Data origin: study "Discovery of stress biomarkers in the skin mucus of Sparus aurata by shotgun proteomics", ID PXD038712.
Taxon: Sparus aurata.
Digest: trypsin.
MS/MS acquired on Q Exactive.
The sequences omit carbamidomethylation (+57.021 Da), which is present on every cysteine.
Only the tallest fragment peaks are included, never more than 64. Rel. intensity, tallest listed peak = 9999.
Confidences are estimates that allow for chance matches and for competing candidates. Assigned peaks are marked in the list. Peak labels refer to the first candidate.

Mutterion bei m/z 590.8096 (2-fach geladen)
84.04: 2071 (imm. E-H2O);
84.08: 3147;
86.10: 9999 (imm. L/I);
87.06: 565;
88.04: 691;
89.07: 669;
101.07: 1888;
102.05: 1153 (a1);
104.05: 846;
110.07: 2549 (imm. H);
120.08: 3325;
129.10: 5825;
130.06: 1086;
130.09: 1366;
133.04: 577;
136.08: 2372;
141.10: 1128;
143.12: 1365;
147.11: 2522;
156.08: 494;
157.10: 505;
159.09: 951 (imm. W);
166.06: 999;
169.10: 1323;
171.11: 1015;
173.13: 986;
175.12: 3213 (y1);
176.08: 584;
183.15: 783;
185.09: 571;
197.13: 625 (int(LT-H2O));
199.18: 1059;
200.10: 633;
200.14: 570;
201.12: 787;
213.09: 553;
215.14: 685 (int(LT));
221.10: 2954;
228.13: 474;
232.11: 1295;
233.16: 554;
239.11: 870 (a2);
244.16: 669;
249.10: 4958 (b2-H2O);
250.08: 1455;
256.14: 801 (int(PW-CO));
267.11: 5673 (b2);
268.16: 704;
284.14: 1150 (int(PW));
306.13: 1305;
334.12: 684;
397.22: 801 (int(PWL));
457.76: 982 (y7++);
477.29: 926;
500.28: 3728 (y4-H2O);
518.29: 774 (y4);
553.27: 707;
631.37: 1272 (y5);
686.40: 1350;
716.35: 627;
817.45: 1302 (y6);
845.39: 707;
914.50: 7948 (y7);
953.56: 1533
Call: EHPWLLTER - confident
Molecular formula: C54H81N15O15; Calculated mass: 1179.6037 Da; Bonds covered: 5 of 8; Organism: Sparus aurata; Precursor neutral mass: 1179.605 Da